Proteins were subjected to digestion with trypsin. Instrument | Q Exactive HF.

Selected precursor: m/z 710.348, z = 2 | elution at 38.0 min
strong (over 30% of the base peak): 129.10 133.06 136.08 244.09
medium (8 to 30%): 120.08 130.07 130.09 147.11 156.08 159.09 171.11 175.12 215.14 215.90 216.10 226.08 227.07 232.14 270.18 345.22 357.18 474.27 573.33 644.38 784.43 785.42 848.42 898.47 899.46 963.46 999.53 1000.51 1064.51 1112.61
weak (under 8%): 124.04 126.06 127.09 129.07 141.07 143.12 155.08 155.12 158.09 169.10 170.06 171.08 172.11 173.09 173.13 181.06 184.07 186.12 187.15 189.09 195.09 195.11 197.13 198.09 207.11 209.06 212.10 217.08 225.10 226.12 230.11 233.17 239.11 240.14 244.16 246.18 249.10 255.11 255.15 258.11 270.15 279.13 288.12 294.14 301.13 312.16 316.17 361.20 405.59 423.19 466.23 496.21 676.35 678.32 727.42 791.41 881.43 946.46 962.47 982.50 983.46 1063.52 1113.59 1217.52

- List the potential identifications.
  DQLTNGM(ox)AVELGR
Confidence in the match: near certain, 99%

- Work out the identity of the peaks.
  158.09  y1-NH3
175.12  y1
216.10  a2
226.08  b2-H2O
227.07  b2-NH3
232.14  y2
244.09  b2
345.22  y3
357.18  b3
474.27  y4
573.33  y5
644.38  y6
784.43  y8-CH4SO
791.41  y7
848.42  y8
898.47  y9-CH4SO
962.47  y9
999.53  y10-CH4SO
1063.52  y10
1064.51  y10 13C
1112.61  y11-CH4SO